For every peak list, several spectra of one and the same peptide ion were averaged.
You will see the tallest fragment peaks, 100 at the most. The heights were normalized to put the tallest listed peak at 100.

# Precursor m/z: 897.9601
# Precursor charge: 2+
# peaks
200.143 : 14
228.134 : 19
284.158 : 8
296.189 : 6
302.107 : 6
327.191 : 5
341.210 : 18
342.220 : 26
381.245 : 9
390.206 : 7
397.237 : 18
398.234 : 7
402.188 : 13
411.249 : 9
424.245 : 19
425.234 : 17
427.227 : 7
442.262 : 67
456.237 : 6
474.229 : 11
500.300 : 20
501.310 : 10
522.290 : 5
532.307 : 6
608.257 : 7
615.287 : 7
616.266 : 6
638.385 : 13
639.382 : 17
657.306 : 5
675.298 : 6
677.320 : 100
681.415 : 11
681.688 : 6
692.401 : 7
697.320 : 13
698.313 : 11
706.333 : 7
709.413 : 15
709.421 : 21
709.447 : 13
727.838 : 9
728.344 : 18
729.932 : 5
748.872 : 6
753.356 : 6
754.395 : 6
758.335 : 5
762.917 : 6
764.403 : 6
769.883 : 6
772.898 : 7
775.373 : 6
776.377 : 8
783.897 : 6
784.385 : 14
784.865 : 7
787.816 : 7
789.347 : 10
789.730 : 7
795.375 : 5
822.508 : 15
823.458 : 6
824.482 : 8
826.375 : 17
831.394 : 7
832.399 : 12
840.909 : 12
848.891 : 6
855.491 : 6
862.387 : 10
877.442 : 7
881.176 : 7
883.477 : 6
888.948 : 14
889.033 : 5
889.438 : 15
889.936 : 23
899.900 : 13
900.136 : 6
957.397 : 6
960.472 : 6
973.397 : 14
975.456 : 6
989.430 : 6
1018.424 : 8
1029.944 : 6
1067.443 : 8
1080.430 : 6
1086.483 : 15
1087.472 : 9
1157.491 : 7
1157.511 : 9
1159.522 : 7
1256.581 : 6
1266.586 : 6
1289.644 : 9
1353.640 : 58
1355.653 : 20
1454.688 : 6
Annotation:
677.320 → y12 2+
442.262 → b4
1353.640 → y12
889.936 → precursor-NH3 2+ iso1
709.421 → b7
424.245 → b4-H2O
228.134 → b2
341.210 → b3
425.234 → b4-NH3
826.375 → y7
889.438 → precursor-NH3 2+
822.508 → b8
1086.483 → y9
888.948 → precursor-H2O 2+
200.143 → a2
784.385 → y14 2+
973.397 → y8
638.385 → b6
697.320 → y6
832.399 → y15-H2O 2+
698.313 → y6 iso1
681.415 → a7
1157.511 → y10
727.838 → y13 2+
1087.472 → y9 iso1
411.249 → int(LTPV)
381.245 → int(PVAL)
1289.644 → y12-CH4SO
692.401 → b7-NH3
608.257 → y5-H2O
1454.688 → y13
775.373 → y14-H2O 2+
1256.581 → y11
522.290 → b5-NH3
Sequences that fit: {"INLTPVALM[+15.9949]EATC[+57.0215]FAK": "99%"}
Elemental formula: C79H131N19O24S2
Calculated monoisotopic mass: 1793.9056 Da
Share of listed intensity explained: 53%
Bonds covered: 9 of 15

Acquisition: The specimen is from Zea mays. For these spectra the fragmentation method was CID.